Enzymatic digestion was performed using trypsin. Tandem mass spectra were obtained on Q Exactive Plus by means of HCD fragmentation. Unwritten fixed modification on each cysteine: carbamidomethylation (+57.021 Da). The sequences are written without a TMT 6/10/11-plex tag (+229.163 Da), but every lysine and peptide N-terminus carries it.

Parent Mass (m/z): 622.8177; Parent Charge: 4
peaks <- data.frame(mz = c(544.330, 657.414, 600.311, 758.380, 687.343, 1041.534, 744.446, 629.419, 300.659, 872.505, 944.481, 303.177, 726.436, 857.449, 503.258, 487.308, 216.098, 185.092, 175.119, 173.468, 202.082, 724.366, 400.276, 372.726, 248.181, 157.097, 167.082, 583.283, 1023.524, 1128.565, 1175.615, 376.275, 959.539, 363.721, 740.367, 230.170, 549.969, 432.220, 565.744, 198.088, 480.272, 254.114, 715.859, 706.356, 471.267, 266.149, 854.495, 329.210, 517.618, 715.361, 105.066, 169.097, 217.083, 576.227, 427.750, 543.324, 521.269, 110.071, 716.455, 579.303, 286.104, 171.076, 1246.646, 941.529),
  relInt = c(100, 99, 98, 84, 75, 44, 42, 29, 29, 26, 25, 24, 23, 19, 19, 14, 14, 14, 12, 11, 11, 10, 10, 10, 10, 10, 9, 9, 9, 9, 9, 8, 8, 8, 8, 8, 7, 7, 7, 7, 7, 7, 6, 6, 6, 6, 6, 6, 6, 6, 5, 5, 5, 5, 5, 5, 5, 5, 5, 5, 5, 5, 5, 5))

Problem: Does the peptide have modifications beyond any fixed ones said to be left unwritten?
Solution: No, there is none to report.

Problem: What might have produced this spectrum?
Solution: GLSGLSQSTDANSPSVASPAEQR (0.99)

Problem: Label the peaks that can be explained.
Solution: b4 at 544.330 | b5 at 657.414 | y5 at 600.311 | y7 at 758.380 | y6 at 687.343 | y10 at 1041.534 | b6 at 744.446 | a5 at 629.419 | y5++ at 300.659 | b7 at 872.505 | y9 at 944.481 | y2 at 303.177 | b6-H2O at 726.436 | y8 at 857.449 | y4 at 503.258 | b3 at 487.308 | int SQ at 216.098 | int SP at 185.092 | y1 at 175.119 | int NS at 202.082 | b2 at 400.276 | int SP-CO at 157.097 | int SP-H2O at 167.082 | y5-NH3 at 583.283 | y10-H2O at 1023.524 | y11 at 1128.565 | b10 at 1175.615 | b8 at 959.539 | y7-H2O at 740.367 | intact tag at 230.170 | y3 at 432.220 | int SQ-H2O at 198.088 | b7-H2O at 854.495 | int PA at 169.097 | int TD at 217.083 | y10++ at 521.269 | a6 at 716.455 | b11 at 1246.646 | b8-H2O at 941.529

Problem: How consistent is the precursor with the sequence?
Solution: Theory gives m/z 622.8174; the error is then +0.5 ppm.